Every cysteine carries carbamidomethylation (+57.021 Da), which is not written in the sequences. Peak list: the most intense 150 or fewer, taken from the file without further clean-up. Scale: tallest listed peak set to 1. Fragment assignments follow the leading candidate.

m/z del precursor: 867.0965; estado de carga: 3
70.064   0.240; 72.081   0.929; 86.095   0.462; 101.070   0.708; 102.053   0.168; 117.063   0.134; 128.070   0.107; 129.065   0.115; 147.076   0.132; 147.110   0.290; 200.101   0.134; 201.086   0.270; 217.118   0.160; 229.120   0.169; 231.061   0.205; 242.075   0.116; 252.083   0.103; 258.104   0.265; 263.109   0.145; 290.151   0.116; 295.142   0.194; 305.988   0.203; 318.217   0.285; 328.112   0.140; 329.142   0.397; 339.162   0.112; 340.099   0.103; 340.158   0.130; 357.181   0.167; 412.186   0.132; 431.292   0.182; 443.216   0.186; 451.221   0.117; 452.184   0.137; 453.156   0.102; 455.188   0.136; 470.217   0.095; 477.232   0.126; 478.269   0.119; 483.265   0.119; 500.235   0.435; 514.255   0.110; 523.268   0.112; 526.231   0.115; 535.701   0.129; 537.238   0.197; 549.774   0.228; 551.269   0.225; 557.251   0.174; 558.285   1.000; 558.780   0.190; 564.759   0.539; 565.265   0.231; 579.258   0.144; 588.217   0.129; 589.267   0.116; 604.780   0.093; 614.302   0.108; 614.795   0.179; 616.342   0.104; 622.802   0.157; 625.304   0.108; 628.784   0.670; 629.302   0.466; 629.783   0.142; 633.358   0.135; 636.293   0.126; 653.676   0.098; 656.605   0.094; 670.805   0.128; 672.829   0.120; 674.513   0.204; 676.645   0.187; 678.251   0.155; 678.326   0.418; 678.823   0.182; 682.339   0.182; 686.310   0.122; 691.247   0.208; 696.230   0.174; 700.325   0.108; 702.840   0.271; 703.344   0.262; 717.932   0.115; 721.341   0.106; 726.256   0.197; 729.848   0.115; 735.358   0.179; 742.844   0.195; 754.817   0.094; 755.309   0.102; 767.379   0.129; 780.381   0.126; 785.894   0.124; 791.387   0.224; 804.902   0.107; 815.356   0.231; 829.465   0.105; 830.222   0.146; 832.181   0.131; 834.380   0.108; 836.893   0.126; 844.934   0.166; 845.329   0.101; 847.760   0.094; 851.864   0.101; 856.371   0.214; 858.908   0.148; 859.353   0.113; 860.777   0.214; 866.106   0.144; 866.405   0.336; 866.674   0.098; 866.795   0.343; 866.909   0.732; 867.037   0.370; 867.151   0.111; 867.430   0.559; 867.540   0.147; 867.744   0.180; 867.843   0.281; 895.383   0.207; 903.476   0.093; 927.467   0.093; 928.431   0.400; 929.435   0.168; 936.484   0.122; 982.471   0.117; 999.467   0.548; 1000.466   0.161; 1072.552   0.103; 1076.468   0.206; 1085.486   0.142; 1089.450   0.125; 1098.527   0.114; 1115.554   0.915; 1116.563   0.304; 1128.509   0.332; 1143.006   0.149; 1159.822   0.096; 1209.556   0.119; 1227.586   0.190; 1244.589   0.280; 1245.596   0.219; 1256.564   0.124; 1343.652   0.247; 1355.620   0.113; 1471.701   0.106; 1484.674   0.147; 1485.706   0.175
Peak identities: 558.285 y(9)++; 72.081 imm(V); 1115.554 y(9); 101.070 imm(Q); 628.784 b(11)++; 999.467 b(9); 564.759 b(10)++; 86.095 imm(L/I); 500.235 b(9)++; 678.326 b(12)++; 928.431 b(8); 329.142 internal AEQ; 1128.509 b(10); 1116.563 y(9) isotope; 147.110 y(1); 318.217 y(2); 1244.589 y(10); 201.086 internal AE; 1343.652 y(11); 70.064 imm(P); 815.356 b(7); 565.265 b(10)++ isotope; 549.774 y(9)-NH3++; 791.387 b(14)++; 1245.596 y(10) isotope; 1076.468 b(19)-NH3++; 231.061 internal DD; 742.844 b(13)++; 1227.586 y(10)-NH3; 678.823 b(12)++ isotope; 431.292 y(3); 102.053 imm(E); 929.435 b(8) isotope; 357.181 b(3); 1000.466 b(9) isotope; 622.802 y(10)++; 1484.674 b(13); 328.112 internal PDD; 340.158 b(3)-NH3; 1256.564 b(11); 1098.527 y(9)-NH3; 1355.620 b(12); 514.255 internal REEV; 700.325 b(6); 1471.701 y(12); 903.476 y(7)
Candidate peptides:
* AREEVDDIAEQVEPDDEDLLK(carb)K - possible
* AREEVDDIAEQVEPDDEDLLKK(carb) - unlikely
Localization is not certain.
Neutral mass: 2598.268 Da

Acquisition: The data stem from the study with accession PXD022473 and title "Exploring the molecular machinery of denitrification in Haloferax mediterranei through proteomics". The analysed material came from Haloferax mediterranei ATCC 33500. The study characterises the membrane proteome of the haloarchaeon Haloferax mediterranei grown anaerobically with nitrate (denitrifying conditions). Membranes were solubilised with Triton X-100 into micelles, which were enriched for denitrification enzymes by two anion-exchange chromatography steps, and the crude extract and eluates were analysed by LC-MS/MS. Sample details: strain: R-4 (ATCC 33500); material: membrane fraction (detergent micelles); genotype: wild type; treatment: anaerobic with 50 mM nitrate (denitrifying); time: 6 days anaerobic incubation; medium: 20% salt water with 0.5% yeast extract; extract: Triton X-100 solubilised membrane proteins; method: reversed-phase peptide LC, positive ESI QTOF, Auto MS/MS. Protease: trypsin. Fragmentation was carried out by CID.